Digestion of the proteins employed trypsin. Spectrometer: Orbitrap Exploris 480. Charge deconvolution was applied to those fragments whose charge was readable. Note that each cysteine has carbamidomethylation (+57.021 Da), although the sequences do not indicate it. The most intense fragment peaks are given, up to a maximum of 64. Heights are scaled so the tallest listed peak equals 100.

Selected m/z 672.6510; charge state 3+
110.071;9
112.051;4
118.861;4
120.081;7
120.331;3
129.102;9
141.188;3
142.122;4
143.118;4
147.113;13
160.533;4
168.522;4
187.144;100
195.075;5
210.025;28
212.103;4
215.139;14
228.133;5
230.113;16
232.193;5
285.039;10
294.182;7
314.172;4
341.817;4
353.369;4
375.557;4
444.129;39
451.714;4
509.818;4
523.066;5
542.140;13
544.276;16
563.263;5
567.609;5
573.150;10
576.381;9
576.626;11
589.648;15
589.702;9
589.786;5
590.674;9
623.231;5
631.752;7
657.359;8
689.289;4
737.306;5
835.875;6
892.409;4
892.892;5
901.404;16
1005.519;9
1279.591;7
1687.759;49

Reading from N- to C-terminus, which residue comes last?
Lysine [K].

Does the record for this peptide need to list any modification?
Negative.

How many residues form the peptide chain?
A total of 17 residues.

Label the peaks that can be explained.
mz,ion
110.071,immonium H
120.081,immonium F
129.102,y1-H2O
147.113,y1
187.144,a2
212.103,int NP
215.139,b2
228.133,int IN
294.182,y2
544.276,y4
563.263,y14+++
657.359,y5
835.875,y14-NH3++
892.409,y15-H2O++
892.892,y15-NH3++
901.404,y15++
1005.519,y8
1279.591,y10
1687.759,y14

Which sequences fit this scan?
TINPSSHCNPNHLSYFK
Estimated confidence: secure, 99%